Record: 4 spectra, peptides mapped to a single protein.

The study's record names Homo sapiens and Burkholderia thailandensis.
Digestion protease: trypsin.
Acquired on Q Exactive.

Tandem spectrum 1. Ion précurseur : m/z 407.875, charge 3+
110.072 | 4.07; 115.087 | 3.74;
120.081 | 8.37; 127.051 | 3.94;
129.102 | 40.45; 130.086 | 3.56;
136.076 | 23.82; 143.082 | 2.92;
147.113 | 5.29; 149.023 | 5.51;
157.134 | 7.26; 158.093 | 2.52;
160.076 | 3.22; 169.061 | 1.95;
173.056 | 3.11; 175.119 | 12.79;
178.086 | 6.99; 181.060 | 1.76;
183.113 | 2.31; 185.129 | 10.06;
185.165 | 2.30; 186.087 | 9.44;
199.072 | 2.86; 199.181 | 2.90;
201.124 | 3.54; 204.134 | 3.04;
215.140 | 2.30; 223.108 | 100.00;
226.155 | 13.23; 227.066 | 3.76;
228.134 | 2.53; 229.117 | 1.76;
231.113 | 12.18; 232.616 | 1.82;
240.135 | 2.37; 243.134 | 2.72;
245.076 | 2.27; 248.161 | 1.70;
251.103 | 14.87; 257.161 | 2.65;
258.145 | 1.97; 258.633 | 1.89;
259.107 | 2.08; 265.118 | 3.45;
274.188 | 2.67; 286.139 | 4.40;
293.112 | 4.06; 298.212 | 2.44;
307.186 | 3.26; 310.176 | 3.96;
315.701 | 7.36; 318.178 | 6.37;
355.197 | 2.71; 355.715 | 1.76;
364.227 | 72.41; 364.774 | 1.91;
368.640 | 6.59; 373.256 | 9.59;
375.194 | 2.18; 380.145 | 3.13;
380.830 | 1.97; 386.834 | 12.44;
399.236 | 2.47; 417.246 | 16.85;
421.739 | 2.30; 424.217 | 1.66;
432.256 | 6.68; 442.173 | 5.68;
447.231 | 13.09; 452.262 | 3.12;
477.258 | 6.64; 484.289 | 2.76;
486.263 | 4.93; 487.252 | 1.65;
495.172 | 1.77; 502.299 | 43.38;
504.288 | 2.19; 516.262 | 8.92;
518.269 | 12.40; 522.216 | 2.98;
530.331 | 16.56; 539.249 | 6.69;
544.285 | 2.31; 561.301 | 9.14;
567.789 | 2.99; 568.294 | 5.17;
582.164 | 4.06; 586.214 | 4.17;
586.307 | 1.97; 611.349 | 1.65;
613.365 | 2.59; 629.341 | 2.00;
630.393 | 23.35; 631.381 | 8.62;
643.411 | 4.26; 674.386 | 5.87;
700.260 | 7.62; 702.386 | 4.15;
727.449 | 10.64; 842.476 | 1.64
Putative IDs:
1) SYEDPKEVVR	99%
Matched peaks: Y immonium 136.076 | y1-NH3 158.093 | y1 175.119 | int(EV-CO) 201.124 | a2 223.108 | int(PK) 226.155 | int(ED-H2O) 227.066 | int(EV) 229.117 | int(KE-H2O) 240.135 | int(ED) 245.076 | b2 251.103 | y2-NH3 257.161 | int(KE) 258.145 | int(YE-CO) 265.118 | y2 274.188 | int(YE) 293.112 | y5-NH3^2+ 307.186 | y5^2+ 315.701 | int(PKE) 355.197 | y6-NH3^2+ 355.715 | y6^2+ 364.227 | y3 373.256 | b3 380.145 | y7^2+ 421.739 | y8-H2O^2+ 477.258 | y4-H2O 484.289 | y8^2+ 486.263 | b4 495.172 | y4 502.299 | y9^2+ 567.789 | y5-NH3 613.365 | y5 630.393 | y6 727.449 | y7 842.476

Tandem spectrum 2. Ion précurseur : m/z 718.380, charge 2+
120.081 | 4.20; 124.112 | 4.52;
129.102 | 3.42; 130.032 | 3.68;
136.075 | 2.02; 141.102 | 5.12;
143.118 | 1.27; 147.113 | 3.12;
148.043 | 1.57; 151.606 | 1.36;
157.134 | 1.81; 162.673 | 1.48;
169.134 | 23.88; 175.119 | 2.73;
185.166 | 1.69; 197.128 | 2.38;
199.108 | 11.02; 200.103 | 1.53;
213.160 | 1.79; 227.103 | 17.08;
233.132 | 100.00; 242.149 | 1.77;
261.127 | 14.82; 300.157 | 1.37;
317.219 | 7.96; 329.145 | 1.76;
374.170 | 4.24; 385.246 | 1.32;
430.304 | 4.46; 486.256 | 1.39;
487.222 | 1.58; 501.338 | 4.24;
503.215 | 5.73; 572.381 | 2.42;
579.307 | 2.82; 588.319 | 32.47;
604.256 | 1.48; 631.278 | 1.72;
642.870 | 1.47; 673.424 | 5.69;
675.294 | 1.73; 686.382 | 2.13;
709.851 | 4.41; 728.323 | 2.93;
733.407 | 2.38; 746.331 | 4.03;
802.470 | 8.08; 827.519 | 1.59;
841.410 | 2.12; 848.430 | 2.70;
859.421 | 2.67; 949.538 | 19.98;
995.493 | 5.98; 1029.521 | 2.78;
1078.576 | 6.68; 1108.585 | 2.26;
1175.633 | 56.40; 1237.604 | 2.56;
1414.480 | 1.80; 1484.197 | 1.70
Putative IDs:
1) M[Oxidation]LPEFETAALGLK	99%
Matched peaks: F immonium 120.081 | y1-H2O 129.102 | y1 147.113 | b2-CH4SO 197.128 | int(PE-CO) 199.108 | int(PE) 227.103 | a2 233.132 | int(ALG) 242.149 | b2 261.127 | y3 317.219 | int(PEF) 374.170 | y4 430.304 | b4 487.222 | y5 501.338 | int(PEFE) 503.215 | y6 572.381 | y11^2+ 588.319 | y7 673.424 | parent-CH4SO^2+ 686.382 | y8 802.470 | y9 949.538 | y10 1078.576 | y11 1175.633

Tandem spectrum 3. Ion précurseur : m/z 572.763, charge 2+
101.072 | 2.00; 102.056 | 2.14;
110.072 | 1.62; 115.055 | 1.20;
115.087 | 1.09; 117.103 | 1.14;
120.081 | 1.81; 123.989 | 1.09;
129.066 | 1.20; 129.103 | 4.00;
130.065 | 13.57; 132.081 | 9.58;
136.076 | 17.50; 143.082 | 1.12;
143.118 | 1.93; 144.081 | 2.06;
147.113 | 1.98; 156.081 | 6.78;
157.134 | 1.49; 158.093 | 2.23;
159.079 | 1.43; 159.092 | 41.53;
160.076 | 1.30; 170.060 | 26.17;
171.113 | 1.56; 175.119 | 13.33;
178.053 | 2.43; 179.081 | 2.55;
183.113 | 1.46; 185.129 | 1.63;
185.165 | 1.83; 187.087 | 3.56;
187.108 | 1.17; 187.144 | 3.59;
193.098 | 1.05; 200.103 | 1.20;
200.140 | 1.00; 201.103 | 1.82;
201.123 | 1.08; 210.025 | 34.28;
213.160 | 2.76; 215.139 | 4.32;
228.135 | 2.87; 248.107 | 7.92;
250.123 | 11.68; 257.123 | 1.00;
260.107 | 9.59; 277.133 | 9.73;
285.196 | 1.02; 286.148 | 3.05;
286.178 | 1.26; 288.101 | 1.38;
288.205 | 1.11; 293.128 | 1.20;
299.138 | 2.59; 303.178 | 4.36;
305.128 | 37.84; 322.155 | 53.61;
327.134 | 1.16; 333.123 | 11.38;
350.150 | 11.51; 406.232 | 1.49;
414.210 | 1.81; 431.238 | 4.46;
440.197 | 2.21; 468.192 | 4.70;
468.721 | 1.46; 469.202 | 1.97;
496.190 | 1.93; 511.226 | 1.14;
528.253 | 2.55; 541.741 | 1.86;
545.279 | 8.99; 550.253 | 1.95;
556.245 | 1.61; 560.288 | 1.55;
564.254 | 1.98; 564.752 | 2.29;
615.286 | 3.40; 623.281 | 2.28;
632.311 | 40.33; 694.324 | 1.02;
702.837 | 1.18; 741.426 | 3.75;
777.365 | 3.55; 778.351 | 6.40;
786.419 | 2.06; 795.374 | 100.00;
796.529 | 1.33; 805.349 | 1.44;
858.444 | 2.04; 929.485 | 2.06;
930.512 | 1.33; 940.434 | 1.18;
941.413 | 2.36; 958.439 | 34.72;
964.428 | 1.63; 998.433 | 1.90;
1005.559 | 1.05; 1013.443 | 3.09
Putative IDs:
1) WYYSNQQR	99%
Matched peaks: Q immonium 101.072 | Y immonium 136.076 | y1-NH3 158.093 | W immonium 159.092 | y1 175.119 | int(QQ) 257.123 | y2-NH3 286.148 | int(YY-CO) 299.138 | y2 303.178 | a2 322.155 | int(YY) 327.134 | b2 350.150 | y3-NH3 414.210 | y3 431.238 | y4-NH3 528.253 | y4 545.279 | parent-NH3^2+ 564.254 | parent-NH3^2+ iso1 564.752 | y5-NH3 615.286 | y5 632.311 | y6-H2O 777.365 | y6-NH3 778.351 | y6 795.374 | y7-H2O 940.434 | y7-NH3 941.413 | y7 958.439

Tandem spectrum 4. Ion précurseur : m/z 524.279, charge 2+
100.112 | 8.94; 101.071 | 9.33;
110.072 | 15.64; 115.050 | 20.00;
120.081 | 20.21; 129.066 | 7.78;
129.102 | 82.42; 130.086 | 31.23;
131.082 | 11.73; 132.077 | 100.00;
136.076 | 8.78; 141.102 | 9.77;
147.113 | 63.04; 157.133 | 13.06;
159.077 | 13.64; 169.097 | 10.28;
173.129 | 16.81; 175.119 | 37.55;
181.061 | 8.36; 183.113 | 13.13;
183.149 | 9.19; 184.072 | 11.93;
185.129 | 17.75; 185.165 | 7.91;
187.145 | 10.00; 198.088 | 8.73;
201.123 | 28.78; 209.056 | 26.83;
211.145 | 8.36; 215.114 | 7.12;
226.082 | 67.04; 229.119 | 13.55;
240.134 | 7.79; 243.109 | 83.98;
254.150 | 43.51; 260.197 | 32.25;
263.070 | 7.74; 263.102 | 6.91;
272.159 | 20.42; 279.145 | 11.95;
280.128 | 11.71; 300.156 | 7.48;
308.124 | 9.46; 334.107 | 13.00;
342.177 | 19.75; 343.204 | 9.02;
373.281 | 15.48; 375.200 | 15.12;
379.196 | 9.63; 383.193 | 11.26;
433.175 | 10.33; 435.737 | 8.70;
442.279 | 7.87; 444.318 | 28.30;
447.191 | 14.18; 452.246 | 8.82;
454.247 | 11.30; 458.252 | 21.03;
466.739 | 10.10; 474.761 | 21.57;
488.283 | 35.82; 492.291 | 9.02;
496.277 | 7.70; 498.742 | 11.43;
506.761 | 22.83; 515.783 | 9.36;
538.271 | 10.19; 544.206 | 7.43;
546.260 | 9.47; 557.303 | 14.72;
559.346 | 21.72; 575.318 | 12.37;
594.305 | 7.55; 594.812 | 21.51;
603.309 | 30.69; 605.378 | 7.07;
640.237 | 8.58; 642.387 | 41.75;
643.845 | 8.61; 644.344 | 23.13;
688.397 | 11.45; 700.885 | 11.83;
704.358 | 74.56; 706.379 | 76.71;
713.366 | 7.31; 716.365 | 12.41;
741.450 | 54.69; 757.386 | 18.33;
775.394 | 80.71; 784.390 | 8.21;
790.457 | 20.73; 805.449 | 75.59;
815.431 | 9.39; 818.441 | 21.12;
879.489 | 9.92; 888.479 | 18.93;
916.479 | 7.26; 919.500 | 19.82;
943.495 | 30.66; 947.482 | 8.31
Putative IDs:
1) NQVM[Oxidation]DALLK	99%
Matched peaks: Q immonium 101.071 | y1-H2O 129.102 | y1-NH3 130.086 | y1 147.113 | a2 215.114 | b2-NH3 226.082 | b2 243.109 | y2 260.197 | int(DAL) 300.156 | int(M[Oxidation]DA) 334.107 | b3 342.177 | y3 373.281 | int(VM[Oxidation]DA) 433.175 | y4 444.318 | int(M[Oxidation]DAL) 447.191 | y8-H2O^2+ 458.252 | y5 559.346 | y6-CH4SO 642.387 | y6 706.379 | y7-CH4SO 741.450 | y7 805.449 | y8-NH3 916.479

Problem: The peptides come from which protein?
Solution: Trigger factor (tig, Q2SWQ8, Burkholderia thailandensis).

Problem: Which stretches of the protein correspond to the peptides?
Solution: MLPEFETAALGLK (206-218), NQVMDALLK (300-308), SYEDPKEVVR (392-401), WYYSNQQR (402-409).

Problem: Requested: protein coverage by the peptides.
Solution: The covered part amounts to 40 of 449 residues (9%).